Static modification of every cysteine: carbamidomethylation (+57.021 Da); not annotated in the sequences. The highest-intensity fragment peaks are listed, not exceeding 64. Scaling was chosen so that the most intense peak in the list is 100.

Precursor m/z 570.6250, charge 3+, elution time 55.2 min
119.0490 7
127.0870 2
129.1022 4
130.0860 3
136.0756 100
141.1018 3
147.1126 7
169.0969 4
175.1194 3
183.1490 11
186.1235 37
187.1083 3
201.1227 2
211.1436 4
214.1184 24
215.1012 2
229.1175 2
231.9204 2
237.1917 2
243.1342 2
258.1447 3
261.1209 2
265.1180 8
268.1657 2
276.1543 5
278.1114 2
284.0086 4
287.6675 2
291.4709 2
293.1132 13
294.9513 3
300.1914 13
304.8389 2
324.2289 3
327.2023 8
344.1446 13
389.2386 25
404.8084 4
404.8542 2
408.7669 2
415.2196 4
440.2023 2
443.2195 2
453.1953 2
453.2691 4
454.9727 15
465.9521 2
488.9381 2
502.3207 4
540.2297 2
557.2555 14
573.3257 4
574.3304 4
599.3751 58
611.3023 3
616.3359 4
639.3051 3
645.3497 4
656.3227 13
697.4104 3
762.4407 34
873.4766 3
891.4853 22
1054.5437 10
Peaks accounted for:
147.1126  y1 +K
276.1543  y2 +E
389.2386  y3 +L
502.3207  y4 +I
599.3751  y5 +P
300.1914  y5^2+
762.4407  y6 +Y
891.4853  y7 +E
1054.5437  y8 +Y
214.1184  b2 +NV
327.2023  b3 +L
557.2555  b5 +DD
656.3227  b6 +V
129.1022  y1-18
130.0860  y1-17
258.1447  y2-18
873.4766  y7-18
540.2297  b5-17
186.1235  a2
183.1490  internal PI-28
187.1083  internal DV-28
201.1227  internal LD-28
211.1436  internal PI
215.1012  internal DV
229.1175  internal LD
243.1342  internal LE
261.1209  internal YP
265.1180  internal YE-28
293.1132  internal YE
324.2289  internal PIL
344.1446  internal LDD
453.2691  internal PILE
136.0756  imm. Y
Assignment: NVLDDVYEYPILEK
Certainty: near certain, 99%
Alternative assignments: n/a
Modified residues: none | Theoretical neutral mass: 1708.8560 Da | Mass error: -1.6 ppm | Taxon: Homo sapiens | Measured neutral mass: 1708.853 Da

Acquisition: Species: Homo sapiens. Digestion: trypsin. Fragmentation type: HCD.